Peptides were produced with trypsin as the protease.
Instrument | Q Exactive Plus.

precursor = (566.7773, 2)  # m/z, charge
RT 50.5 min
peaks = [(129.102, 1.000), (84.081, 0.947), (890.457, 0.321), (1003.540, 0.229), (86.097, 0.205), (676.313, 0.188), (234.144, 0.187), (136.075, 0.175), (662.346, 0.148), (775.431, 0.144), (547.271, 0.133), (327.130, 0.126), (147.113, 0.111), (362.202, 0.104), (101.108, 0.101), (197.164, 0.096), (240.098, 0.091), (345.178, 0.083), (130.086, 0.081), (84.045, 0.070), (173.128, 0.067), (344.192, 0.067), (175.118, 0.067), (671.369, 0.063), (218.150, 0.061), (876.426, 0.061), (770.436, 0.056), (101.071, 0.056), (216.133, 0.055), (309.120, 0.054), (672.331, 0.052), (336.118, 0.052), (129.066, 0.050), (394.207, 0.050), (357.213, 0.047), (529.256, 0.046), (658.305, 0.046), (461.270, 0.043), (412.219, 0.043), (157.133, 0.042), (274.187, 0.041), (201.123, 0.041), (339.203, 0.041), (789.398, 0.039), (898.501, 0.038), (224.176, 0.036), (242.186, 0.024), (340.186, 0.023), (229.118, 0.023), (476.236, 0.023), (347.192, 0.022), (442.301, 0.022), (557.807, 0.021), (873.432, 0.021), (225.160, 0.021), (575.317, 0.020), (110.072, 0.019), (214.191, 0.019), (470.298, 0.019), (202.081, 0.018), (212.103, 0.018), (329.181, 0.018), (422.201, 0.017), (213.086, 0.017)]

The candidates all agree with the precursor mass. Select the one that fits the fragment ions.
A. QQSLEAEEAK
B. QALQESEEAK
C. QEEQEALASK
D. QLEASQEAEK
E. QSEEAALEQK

Option A. Matched b and y ions stand at 8 for A, 4 for B, 2 for C, 4 for D and 1 for E.

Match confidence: 99%
Labelled peaks: 84.05 -> imm. E-H2O, 84.08 -> imm. K-NH3, 86.10 -> imm. L/I, 101.07 -> a1, 101.11 -> imm. K, 129.10 -> y1-H2O, 130.09 -> y1-NH3, 147.11 -> y1, 201.12 -> y2-NH3, 218.15 -> y2, 240.10 -> b2-NH3, 327.13 -> b3-NH3, 329.18 -> y3-H2O, 347.19 -> y3, 476.24 -> y4, 529.26 -> y5-H2O, 547.27 -> y5, 658.31 -> y6-H2O, 676.31 -> y6, 789.40 -> y7, 876.43 -> y8
Likely interfering peptide: KLDLSNVQSK, charge 2, m/z 566.32; its peaks: 234.14 -> y2, 242.19 -> b2, 357.21 -> b3, 362.20 -> y3, 461.27 -> y4, 470.30 -> b4, 575.32 -> y5, 662.35 -> y6, 671.37 -> b6, 770.44 -> b7, 775.43 -> y7, 890.46 -> y8, 898.50 -> b8, 1003.54 -> y9